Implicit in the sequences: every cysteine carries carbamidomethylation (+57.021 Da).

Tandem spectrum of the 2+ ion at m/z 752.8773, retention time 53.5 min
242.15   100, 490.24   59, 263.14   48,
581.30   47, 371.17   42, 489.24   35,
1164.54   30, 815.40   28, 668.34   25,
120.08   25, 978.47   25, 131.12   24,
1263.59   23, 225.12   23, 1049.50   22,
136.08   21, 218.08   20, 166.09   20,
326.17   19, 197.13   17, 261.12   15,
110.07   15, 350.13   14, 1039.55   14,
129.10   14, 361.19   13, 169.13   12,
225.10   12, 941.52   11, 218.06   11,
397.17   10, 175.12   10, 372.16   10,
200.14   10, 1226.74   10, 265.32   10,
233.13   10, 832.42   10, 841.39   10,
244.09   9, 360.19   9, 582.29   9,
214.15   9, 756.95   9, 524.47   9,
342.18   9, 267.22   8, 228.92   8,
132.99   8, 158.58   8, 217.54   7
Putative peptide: IQVDAYFSPIHSQ
Conf.: 99%
Chemical formula: C69H101N17O21
Theoretical neutral mass: 1503.7358 Da
Explained intensity: 47%
Bond coverage: 8 of 12
Observed mass: 1503.740 Da
Termini: one end was not made by the enzyme
Stretches of unproven order: I1-Q2, P9-I10, H11-Q13
Peak annotations: 242.15 (b(2)), 581.30 (y(5)), 371.17 (y(3)), 1164.54 (y(10)), 815.40 (y(7)), 668.34 (y(6)), 120.08 (imm F), 978.47 (y(8)), 1263.59 (y(11)), 225.12 (b(2)-17), 1049.50 (y(9)), 136.08 (imm Y), 110.07 (imm H), 350.13 (int. DAY), 225.10 (int. HS), 214.15 (a(2))

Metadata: Species sampled: Homo sapiens. The enzyme used for digestion was trypsin. For these measurements the instrument was Q Exactive and fragmentation was done by HCD.